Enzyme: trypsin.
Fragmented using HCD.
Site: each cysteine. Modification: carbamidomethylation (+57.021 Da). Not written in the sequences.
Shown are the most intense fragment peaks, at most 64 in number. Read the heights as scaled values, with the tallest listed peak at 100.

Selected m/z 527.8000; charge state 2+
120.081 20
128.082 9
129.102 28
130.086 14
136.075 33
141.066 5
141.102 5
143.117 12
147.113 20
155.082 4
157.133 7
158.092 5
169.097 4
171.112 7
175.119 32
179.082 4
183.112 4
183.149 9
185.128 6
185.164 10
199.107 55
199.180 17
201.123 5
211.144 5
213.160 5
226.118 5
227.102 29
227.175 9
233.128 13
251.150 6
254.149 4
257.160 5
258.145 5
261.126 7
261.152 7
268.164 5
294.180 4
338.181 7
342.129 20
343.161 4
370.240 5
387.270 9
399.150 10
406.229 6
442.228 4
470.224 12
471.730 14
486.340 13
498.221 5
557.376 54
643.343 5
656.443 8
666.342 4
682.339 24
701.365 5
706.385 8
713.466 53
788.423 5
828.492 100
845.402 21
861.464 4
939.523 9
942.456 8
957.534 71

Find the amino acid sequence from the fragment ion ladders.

In neutral form, the 2+ precursor at m/z 527.8000 has a mass of 1053.585 Da.

y series read C-terminus first; origin at water plus a proton (19.018):
y1 175.119: +156.101 = R
y3 387.270: +212.151 = possibly L/I + V
y4 486.340: +99.070 = V
y5 557.376: +71.036 = A
y6 656.443: +99.067 = V
y7 713.466: +57.023 = G
y8 828.492: +115.026 = D
y9 957.534: +129.042 = maybe E
Whole peptide (MH+) minus the last y ion: 97.06 = P

Here is the b series, read from the N-terminus and starting from a proton (1.007):
b2 227.102: +226.095 = possibly E + P
b3 342.129: +115.027 = D
b4 399.150: +57.021 = G
b5 498.221: +99.071 = V

Reading, N- to C-terminus: P{129.042}DGVAV{212.151}R (unresolved stretches are given as masses).

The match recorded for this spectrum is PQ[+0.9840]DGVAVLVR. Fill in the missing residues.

Q[+0.9840] weighs 129.043, for the gap of 129.042.
LV weighs 212.152, for the gap of 212.151.
Peptide mass: 1053.582 Da (calculated).

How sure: probable
Annotation:
175.119  y1+
387.270  y3+
486.340  y4+
557.376  y5+
656.443  y6+
713.466  y7+
828.492  y8+
957.534  y9+
227.102  b2+
342.129  b3+
399.150  b4+
498.221  b5+
158.092  y1-NH3+
257.160  y2-NH3+
370.240  y3-NH3+
939.523  y9-H2O+
199.107  a2+
470.224  a5+
143.117  internal-VA-CO
171.112  internal-VA
185.164  internal-VL-CO
213.160  internal-VL
343.161  internal-DGVA